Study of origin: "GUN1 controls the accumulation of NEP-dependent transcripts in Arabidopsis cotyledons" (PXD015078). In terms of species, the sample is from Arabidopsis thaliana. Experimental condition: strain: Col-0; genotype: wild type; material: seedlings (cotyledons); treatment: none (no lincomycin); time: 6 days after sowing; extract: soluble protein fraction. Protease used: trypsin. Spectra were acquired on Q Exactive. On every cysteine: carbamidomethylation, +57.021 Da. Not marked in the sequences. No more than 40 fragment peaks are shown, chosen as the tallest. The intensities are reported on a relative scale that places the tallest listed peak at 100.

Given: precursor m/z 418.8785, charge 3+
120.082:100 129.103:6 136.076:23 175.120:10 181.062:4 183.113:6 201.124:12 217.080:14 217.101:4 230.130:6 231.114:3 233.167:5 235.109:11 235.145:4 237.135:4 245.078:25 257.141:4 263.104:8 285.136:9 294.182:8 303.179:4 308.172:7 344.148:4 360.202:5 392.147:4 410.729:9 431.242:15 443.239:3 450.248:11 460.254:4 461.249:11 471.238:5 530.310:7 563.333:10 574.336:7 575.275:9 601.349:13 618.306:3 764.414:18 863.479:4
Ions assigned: 294.182 is y2 +FK; 431.242 is y3 +H; 530.310 is y4 +V; 601.349 is y5 +A; 764.414 is y6 +Y; 863.479 is y7 +V; 263.104 is b2 +FD; 392.147 is b3 +E; 129.103 is y1-H2O; 235.109 is a2; 237.135 is internal-VH; 245.078 is internal-DE; 257.141 is internal-HF-CO; 285.136 is internal-HF; 308.172 is internal-AVH; 344.148 is internal-DEV; 471.238 is internal-YAVH; 120.082 is immonium F; 136.076 is immonium Y
Sequences that fit:
1. FDEVYAVHFK (secure, 99%)
Mods: none | Chemical formula: C61H83N13O16 | Monoisotopic mass: 1253.6081 Da | Bonds covered: 7 of 9 | Order not fixed by the main ion series: F1-D2, F9-K10